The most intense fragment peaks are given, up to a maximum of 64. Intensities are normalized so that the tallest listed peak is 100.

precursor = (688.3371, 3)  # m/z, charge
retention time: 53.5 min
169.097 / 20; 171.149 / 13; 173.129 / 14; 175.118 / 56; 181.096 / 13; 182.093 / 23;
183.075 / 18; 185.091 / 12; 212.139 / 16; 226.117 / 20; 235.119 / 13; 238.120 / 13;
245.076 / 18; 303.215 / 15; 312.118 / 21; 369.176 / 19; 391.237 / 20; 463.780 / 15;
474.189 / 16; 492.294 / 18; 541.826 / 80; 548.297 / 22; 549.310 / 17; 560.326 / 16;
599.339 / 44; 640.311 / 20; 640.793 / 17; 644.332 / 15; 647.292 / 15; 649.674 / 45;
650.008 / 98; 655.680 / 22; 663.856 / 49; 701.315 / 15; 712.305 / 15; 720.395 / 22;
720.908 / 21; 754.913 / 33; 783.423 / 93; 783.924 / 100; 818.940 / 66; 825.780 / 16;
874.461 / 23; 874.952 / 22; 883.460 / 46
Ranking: {"QAEAGS[+79.9663]LEDVGSGRPQLLR": "high"}
Modifications: phosphorylation on S6
Molecular formula: C82H140N27O33P
Calculated monoisotopic mass: 2061.9844 Da
Mass error: +2.4 ppm
Cleavages seen: 7 of 18
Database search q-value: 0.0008
Assignments:
169.097 / 20 (?); 171.149 / 13 (?); 173.129 / 14 (?); 175.118 / 56 (y1); 181.096 / 13 (?); 182.093 / 23 (b2-H2O);
183.075 / 18 (b2-NH3); 185.091 / 12 (?); 212.139 / 16 (?); 226.117 / 20 (int PQ); 235.119 / 13 (?); 238.120 / 13 (?);
245.076 / 18 (int ED); 303.215 / 15 (?); 312.118 / 21 (b3-NH3); 369.176 / 19 (?); 391.237 / 20 (?); 463.780 / 15 (y8++);
474.189 / 16 (?); 492.294 / 18 (y9++); 541.826 / 80 (y10++); 548.297 / 22 (?); 549.310 / 17 (?); 560.326 / 16 (?);
599.339 / 44 (y11++); 640.311 / 20 (?); 640.793 / 17 (?); 644.332 / 15 (?); 647.292 / 15 (?); 649.674 / 45 (?);
650.008 / 98 (?); 655.680 / 22 (parent-H3PO4+++); 663.856 / 49 (y12++); 701.315 / 15 (?); 712.305 / 15 (?); 720.395 / 22 (y13++);
720.908 / 21 (?); 754.913 / 33 (y14-H3PO4++); 783.423 / 93 (y15-H3PO4++); 783.924 / 100 (y15-H3PO4++ isotope); 818.940 / 66 (y16-H3PO4++); 825.780 / 16 (?);
874.461 / 23 (?); 874.952 / 22 (?); 883.460 / 46 (y17-H3PO4++)

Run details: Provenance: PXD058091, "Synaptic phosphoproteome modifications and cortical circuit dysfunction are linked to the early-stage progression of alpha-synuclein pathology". This one is from Mus musculus. Conditions of this sample: strain: C57; material: sensorimotor cortex homogenate; treatment: alpha-synuclein preformed fibrils; time: 3 months post-injection; extract: phosphopeptide enrichment (PolyMAC). Proteolysis was carried out with trypsin. Measured on Orbitrap Fusion Lumos (HCD).